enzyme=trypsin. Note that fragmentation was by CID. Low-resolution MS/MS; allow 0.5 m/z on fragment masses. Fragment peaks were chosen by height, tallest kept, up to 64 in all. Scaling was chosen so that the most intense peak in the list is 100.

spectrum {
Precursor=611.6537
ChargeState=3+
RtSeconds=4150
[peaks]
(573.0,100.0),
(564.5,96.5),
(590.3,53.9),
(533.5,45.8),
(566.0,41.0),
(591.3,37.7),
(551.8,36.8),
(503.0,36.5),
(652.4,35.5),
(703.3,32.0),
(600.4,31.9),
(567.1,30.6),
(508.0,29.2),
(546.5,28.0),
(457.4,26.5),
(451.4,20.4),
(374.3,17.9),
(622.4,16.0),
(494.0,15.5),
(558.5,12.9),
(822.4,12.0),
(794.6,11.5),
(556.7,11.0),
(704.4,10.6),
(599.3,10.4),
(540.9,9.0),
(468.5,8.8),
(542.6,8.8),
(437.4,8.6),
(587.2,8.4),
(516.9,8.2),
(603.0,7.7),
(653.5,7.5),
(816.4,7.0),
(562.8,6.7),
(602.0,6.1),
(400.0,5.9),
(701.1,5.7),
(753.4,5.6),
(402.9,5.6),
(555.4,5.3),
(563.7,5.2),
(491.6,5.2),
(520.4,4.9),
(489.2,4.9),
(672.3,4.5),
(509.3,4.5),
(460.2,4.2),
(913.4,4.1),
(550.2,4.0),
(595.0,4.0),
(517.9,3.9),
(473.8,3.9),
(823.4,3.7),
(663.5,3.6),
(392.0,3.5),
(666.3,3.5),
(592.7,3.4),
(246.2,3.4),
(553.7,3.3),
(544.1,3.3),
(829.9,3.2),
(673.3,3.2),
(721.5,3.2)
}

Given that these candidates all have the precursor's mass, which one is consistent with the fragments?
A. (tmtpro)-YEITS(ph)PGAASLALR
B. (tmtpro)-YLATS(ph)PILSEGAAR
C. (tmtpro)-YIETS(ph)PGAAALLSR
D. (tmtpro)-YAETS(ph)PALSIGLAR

B. Per candidate, the matched b and y ions number 3 for A, 13 for B, 3 for C and 2 for D.

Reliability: firm, 99%
Fragment annotation: 246.2 (y2), 374.3 (y4), 457.4 (y9 2+), 468.5 (b1), 503.0 (y5), 516.9 (b7-H3PO4 2+), 540.9 (y10 2+), 542.6 (y11-H3PO4 2+), 556.7 (b7-H2O 2+), 566.0 (b7 2+), 590.3 (y6), 622.4 (b8 2+), 652.4 (b3), 653.5 (b3 iso1), 703.3 (y7), 704.4 (y7 iso1), 753.4 (b4), 794.6 (b12 2+), 816.4 (y8), 822.4 (b5-H3PO4), 823.4 (b5-H3PO4 iso1), 829.9 (b13 2+), 913.4 (y9)